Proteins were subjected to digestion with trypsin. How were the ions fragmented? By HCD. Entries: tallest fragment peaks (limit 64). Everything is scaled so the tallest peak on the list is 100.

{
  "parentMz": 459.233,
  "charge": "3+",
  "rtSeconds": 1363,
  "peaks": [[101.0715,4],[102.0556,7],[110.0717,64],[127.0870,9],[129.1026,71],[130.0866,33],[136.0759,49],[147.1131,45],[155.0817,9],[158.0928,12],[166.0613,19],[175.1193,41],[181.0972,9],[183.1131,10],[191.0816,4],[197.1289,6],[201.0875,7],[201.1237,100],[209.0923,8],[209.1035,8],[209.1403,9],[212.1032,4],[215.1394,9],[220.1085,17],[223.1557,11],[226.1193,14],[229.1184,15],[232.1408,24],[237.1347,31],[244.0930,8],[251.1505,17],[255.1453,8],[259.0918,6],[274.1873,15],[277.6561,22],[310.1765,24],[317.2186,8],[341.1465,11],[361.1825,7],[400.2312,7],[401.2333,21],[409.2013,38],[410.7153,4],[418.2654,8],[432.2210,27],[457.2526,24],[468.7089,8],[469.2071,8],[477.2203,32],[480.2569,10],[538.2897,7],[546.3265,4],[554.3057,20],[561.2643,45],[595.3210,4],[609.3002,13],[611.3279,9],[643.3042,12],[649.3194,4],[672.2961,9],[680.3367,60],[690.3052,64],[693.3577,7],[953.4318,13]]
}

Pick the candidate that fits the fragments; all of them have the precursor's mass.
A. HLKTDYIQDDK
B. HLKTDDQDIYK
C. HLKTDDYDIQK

B. Counting the matched b and y ions gives 3 for A, 7 for B and 3 for C.

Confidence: very strong, 99%
Matched peaks:
147.1131  y1
310.1765  y2
538.2897  y4
251.1505  b2
595.3210  b5
953.4318  b8
477.2203  b8²⁺
129.1026  y1-H2O
130.0866  y1-NH3
649.3194  y5-NH3
468.7089  b8-NH3²⁺
223.1557  a2
101.0715  immonium Q
110.0717  immonium H
136.0759  immonium Y
469.2071  b8-NH3²⁺ iso1